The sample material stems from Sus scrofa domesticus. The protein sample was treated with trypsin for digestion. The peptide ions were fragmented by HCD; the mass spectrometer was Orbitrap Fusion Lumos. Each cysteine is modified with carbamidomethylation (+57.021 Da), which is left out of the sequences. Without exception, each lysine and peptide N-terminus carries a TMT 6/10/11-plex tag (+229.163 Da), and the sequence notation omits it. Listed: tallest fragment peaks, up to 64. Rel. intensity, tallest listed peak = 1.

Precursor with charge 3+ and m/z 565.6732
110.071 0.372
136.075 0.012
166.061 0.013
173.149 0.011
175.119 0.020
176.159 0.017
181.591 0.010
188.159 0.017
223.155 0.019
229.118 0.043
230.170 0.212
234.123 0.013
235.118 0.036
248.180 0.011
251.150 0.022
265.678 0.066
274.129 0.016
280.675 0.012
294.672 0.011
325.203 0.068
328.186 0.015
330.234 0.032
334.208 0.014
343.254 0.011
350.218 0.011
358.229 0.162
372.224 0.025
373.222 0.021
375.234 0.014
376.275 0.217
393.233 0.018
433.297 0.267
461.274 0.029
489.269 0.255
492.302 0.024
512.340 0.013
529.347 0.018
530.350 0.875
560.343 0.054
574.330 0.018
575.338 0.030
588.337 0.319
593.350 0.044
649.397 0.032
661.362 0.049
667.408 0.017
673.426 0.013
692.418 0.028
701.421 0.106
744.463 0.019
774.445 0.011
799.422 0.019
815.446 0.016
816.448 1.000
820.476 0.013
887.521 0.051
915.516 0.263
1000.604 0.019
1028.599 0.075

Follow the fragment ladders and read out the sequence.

Charge 3+ and m/z 565.6732 put the neutral mass of the precursor at 1693.998 Da.

y ions: C-terminus first, starting mass water plus a proton (19.018):
y1 376.275: +357.257 = K(+229.16)
y2 433.297: +57.022 = G
y3 530.350: +97.053 = P
y4 667.408: +137.058 = H
Intact peptide (MH+) less the final y ion: 1027.60 = an unassigned stretch

b series, read from the N-terminus, beginning at a proton (1.007):
b1 358.229: +357.222 = Q with the terminal +229.16
b2 489.269: +131.040 = M
b3 588.337: +99.068 = V
b4 701.421: +113.084 = L/I
b5 816.448: +115.027 = D
b6 915.516: +99.068 = V
b7 1028.599: +113.083 = L/I

Calculated mass 1693.995 Da; matched peptide QMVIDVLHPGK. The steps do not tell L from I, so the letters chosen there are not shown by the ladders.

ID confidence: 99%
Explained peaks: {"y1 +K": 376.275, "y2 +G": 433.297, "y3 +P": 530.350, "y3 2+": 265.678, "y4 +H": 667.408, "y4 2+": 334.208, "b1 +Q": 358.229, "b2 +M": 489.269, "b3 +V": 588.337, "b4 +I": 701.421, "b5 +D": 816.448, "b6 +V": 915.516, "b7 +L": 1028.599, "y3-H2O": 512.340, "y4-H2O": 649.397, "b5-NH3": 799.422, "b8-H2O 2+": 574.330, "a1": 330.234, "a2": 461.274, "a3": 560.343, "a4": 673.426, "a6": 887.521, "a7": 1000.604, "internal LH-CO": 223.155, "internal ID": 229.118, "internal HP": 235.118, "internal LH": 251.150, "internal VID": 328.186, "internal VLH": 350.218, "imm. H": 110.071, "intact tag": 230.170}